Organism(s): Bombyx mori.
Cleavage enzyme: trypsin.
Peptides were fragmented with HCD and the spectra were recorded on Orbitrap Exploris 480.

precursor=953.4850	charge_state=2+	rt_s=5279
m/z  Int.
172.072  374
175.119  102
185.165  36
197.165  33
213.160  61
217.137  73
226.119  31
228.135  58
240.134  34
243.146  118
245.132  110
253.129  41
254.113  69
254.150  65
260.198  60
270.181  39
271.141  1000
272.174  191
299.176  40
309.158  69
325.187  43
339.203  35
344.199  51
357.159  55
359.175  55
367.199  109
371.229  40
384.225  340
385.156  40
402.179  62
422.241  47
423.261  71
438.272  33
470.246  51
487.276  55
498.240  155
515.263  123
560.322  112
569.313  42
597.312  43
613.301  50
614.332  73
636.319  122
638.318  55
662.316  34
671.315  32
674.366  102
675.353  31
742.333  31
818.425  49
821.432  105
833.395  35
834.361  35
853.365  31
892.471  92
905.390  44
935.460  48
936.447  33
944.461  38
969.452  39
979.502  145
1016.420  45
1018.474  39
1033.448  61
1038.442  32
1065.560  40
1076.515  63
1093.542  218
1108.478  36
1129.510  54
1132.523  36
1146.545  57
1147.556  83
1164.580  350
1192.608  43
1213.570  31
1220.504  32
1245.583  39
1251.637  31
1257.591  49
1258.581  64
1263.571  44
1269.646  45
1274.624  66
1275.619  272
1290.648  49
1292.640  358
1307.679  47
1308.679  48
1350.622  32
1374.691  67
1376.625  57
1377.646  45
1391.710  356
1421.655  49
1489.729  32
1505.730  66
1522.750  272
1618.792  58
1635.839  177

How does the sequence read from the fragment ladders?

The neutral mass of the precursor (m/z 953.4850, 2+) is 1904.955 Da.

With water plus a proton (19.018) as the starting point, the y ladder from the C-terminus reads:
y2 260.198: +241.180 = a mass that would fit K + L/I
y3 423.261: +163.063 = Y
y4 560.322: +137.061 = H
y5 674.366: +114.044 = N
y6 821.432: +147.066 = F
y7 892.471: +71.039 = A
y8 979.502: +87.031 = S
y9 1093.542: +114.040 = N
y10 1164.580: +71.038 = A
y11 1292.640: +128.060 = Q
y12 1391.710: +99.070 = V
y13 1522.750: +131.040 = M
y14 1635.839: +113.089 = L/I
Difference between MH+ and the last y ion: 270.12 = a gap (residues unknown)

b series, N-terminal residue first, counted from a proton (1.007):
b2 172.072: +171.065 = a mass that would fit G + N
b3 271.141: +99.069 = V
b4 384.225: +113.084 = L/I
b5 515.263: +131.038 = M
b6 614.332: +99.069 = V

The steps fix (171.065 Da)VLMVQANSAFNHY(241.180 Da), where a mass stands for residues that they leave open. L is written for L/I.

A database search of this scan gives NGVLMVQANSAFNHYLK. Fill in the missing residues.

171.065: NG, 171.064 by calculation
241.180: LK, 241.179 by calculation
Calculated mass 1904.957 Da; observed 1904.955 Da.

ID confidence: 99%
Fragment matches:
- 271.141: b3
- 172.072: b2
- 1292.640: y11
- 1391.710: y12
- 1164.580: y10
- 384.225: b4
- 1275.619: y11-17
- 1522.750: y13
- 1093.542: y9
- 1635.839: y14
- 498.240: b5-17
- 979.502: y8
- 515.263: b5
- 243.146: a3
- 560.322: y4
- 245.132: int. LM
- 367.199: b4-17
- 821.432: y6
- 674.366: y5
- 892.471: y7
- 1147.556: y10-17
- 217.137: int. LM-28
- 614.332: b6
- 423.261: y3
- 254.113: b3-17
- 1374.691: y12-17
- 1274.624: y11-18
- 1505.730: y13-17
- 1076.515: y9-17
- 213.160: int. VL
- 260.198: y2
- 228.135: int. VQ
- 359.175: int. MVQ
- 344.199: int. VLM
- 818.425: y14^2
- 597.312: b6-17
- 253.129: b3-18
- 270.181: int. GVL
- 185.165: int. VL-28